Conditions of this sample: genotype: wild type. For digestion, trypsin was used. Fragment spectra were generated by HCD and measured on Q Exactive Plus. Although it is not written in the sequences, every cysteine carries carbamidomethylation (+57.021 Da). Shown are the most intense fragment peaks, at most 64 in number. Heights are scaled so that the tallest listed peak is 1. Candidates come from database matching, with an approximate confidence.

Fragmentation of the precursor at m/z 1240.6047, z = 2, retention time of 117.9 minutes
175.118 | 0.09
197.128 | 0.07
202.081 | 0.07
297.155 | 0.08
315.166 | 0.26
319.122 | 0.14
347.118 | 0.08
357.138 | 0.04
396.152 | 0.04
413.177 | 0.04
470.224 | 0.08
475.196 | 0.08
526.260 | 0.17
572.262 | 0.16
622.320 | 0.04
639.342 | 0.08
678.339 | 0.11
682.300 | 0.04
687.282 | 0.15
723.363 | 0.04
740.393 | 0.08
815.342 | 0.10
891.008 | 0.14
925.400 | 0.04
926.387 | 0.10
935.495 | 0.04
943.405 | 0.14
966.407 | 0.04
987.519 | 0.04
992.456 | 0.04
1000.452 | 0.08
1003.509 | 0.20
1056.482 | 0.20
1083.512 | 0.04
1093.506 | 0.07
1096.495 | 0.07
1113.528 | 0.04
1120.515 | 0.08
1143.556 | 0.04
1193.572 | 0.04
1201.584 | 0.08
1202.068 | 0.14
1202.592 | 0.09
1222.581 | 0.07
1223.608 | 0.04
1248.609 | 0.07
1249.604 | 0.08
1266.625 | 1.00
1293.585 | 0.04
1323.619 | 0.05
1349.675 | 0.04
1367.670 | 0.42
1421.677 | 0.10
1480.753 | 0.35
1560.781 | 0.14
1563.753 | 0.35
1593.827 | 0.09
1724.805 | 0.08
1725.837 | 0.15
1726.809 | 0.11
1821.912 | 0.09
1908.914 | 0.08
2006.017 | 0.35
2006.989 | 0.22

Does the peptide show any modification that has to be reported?
No modification to report.

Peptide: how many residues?
The peptide has 22 residues.

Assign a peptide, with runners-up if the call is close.
NSLCPSGGNILTPLLQQDCHQK, almost certain, 99%

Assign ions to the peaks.
202.081 b2, 297.155 b3-H2O, 315.166 b3, 413.177 internal PSGGN, 475.196 b4, 526.260 internal PSGGNI, 572.262 y4, 687.282 y5, 815.342 y6, 925.400 y7-H2O, 926.387 y7-NH3, 943.405 y7, 1000.452 b10, 1003.509 y18++, 1056.482 y8, 1083.512 y19++, 1096.495 b11-NH3, 1113.528 b11, 1248.609 y10-H2O, 1249.604 y10-NH3, 1266.625 y10, 1349.675 y11-H2O, 1367.670 y11, 1480.753 y12, 1593.827 y13, 1821.912 y16, 1908.914 b18, 2006.017 y18

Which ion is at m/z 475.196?
For m/z 475.196, the assignment is b4: the first 4 residues (NSLC), charge 1+.

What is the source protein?
CD81 antigen (Cd81, P35762), residues 172 to 193.

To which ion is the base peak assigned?
Ion: y10. m/z: 1266.625. Corresponds to the last 10 residues (PLLQQDCHQK), charge 1+.

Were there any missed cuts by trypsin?
None present.